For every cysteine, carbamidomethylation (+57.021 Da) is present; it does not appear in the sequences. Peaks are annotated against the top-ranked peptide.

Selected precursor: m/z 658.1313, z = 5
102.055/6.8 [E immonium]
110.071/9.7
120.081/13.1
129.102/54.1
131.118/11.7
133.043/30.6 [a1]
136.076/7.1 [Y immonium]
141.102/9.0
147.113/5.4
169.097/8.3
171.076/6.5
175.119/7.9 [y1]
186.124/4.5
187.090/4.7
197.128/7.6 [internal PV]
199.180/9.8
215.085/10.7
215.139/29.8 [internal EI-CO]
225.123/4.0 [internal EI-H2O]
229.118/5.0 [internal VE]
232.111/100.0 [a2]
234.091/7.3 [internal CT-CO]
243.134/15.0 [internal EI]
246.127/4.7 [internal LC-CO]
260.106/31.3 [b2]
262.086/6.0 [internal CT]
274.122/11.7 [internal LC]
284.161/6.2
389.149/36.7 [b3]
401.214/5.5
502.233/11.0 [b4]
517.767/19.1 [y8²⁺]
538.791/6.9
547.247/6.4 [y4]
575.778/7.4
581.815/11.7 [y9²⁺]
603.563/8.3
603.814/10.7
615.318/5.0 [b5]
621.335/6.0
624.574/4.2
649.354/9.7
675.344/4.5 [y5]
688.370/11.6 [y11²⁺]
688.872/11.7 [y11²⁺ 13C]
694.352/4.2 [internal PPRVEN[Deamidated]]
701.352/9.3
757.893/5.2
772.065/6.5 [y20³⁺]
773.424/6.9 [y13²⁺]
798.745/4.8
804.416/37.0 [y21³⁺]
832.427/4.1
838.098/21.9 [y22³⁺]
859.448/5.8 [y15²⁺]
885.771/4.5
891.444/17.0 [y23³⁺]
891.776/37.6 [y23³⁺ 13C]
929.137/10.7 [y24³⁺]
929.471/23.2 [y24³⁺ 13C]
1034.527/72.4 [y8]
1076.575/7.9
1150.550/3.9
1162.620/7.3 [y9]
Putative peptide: CVEILCTPPRVEN[Deamidated]GDGINVKPVYKENER (moderate, 75%) or CVEILCTPPRVENGDGINVKPVYKENER selected as M+1 (very weak, 10%)
Neutral mass: 3285.620 Da

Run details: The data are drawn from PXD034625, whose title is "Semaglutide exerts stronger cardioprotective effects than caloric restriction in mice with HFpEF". Sample origin: Mus musculus. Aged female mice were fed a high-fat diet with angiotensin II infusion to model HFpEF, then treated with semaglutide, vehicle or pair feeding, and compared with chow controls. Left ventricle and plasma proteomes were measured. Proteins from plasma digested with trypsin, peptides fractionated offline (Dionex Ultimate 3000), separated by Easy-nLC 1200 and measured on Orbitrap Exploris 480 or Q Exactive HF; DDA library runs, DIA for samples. The sample: material: blood plasma. The peptides come from proteins digested with trypsin. The method of fragmentation was HCD.